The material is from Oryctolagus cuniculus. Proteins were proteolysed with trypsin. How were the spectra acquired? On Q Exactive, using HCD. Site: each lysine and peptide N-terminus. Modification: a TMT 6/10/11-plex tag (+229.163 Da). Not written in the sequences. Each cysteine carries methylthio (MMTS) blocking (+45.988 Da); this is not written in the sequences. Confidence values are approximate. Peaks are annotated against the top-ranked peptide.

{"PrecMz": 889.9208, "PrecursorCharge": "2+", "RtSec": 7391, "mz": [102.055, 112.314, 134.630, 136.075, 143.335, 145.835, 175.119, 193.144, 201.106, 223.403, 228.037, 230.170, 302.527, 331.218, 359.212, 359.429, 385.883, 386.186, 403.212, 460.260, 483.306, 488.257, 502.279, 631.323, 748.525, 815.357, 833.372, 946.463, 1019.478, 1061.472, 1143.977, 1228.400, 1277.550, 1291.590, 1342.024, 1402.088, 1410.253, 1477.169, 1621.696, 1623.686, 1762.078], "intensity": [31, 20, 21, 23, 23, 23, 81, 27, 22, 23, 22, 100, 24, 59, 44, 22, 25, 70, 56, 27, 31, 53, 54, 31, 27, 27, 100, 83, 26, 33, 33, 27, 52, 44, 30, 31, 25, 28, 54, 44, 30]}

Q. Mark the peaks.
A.
102.055 immonium E
175.119 y1
230.170 whole tag
331.218 a1
359.212 b1
386.186 y3-NH3
403.212 y3
460.260 a2
488.257 b2
502.279 y4
631.323 y5
815.357 b5-H2O
833.372 b5
946.463 y8
1019.478 b7
1277.550 b9
1291.590 y11

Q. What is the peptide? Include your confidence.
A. EETEDVSEEVPMR
ID confidence: very strong, 99%

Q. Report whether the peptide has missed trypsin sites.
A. None.

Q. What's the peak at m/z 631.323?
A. That's y5 at m/z 631.323, in other words the last 5 residues (EVPMR), charge 1+.

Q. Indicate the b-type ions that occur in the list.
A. b1, b2, b5, b7 and b9.

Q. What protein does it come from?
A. Sarcalumenin (SRL, P13666), residues 20 to 32.